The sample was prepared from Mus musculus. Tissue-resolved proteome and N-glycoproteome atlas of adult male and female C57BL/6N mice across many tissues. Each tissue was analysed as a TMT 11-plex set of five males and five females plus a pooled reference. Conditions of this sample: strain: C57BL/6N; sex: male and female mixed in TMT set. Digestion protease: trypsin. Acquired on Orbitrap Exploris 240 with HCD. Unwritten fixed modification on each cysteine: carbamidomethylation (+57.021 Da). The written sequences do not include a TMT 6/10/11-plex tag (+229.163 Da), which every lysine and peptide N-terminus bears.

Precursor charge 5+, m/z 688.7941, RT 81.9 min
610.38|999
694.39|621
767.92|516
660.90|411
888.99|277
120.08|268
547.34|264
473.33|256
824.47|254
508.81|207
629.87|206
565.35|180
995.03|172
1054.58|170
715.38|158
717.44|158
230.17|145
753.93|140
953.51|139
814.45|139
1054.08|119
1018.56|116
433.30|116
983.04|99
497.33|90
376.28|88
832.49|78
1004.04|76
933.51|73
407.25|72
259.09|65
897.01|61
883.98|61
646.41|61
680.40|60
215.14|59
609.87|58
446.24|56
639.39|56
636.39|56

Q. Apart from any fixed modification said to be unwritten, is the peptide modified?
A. None to report.

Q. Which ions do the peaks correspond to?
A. y1 +K = 376.28 | y2 +P = 473.33 | y3 +Y = 636.39 | y4^2 +K = 497.33 | y6^2 +PE = 610.38 | y6^3 = 407.25 | y7^2 +T = 660.90 | y8^2 +L = 717.44 | y10^2 +ET = 832.49 | y11^2 +E = 897.01 | b2 +TD = 446.24 | b5^2 +VNK = 508.81 | b6^2 +I = 565.35 | b7^2 +E = 629.87 | b8^2 +E = 694.39 | b9^2 +F = 767.92 | b10^2 +L = 824.47 | b11^2 +E = 888.99 | b12^2 +E = 953.51 | b13^2 +T = 1004.04 | y13-17^2 = 1018.56 | b13-18^2 = 995.03 | internal TL = 215.14 | internal EE = 259.09 | imm F = 120.08 | intact tag = 230.17

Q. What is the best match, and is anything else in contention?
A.
* TDVNKIEEFLEETLTPEKYPK: almost certain

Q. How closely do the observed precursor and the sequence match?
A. Error in ppm: +0.9 (calculated m/z 688.7935).

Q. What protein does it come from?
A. Chloride intracellular channel protein 5 (Clic5, Q8BXK9), residues 83 to 103.

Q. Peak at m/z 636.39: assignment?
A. Ion: y3. m/z: 636.39. Corresponds to the last 3 residues (YPK), charge 1+.